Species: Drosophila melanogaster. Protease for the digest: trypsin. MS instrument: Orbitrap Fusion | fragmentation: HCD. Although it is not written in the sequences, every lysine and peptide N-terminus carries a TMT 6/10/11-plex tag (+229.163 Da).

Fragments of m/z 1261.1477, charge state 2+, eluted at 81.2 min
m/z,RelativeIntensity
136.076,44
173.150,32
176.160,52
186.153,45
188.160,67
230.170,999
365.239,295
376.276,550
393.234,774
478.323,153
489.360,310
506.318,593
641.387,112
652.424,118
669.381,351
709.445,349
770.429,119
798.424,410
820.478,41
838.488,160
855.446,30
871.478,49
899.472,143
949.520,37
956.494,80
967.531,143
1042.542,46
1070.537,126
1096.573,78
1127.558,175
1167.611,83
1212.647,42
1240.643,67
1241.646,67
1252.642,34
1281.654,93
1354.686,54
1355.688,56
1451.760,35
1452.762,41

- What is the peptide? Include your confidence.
  YLYETGNGINAEEEGYLK, 99%

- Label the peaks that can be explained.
  136.076,imm Y
230.170,cleaved tag
365.239,a1
376.276,y1
393.234,b1
478.323,a2
489.360,y2
506.318,b2
641.387,a3
652.424,y3
669.381,b3
709.445,y4
770.429,a4
798.424,b4
820.478,y5-H2O
838.488,y5
871.478,a5
899.472,b5
949.520,y6-H2O
956.494,b6
967.531,y6
1042.542,a7
1070.537,b7
1096.573,y7
1127.558,b8
1167.611,y8
1212.647,a9
1240.643,b9
1241.646,b9 M+1
1252.642,precursor-NH3(2+)
1281.654,y9
1354.686,b10
1355.688,b10 M+1
1451.760,y11
1452.762,y11 M+1

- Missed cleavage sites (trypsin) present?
  No site was missed.

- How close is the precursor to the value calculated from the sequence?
  The calculated value is m/z 1261.1468, and the resulting error is +0.7 ppm.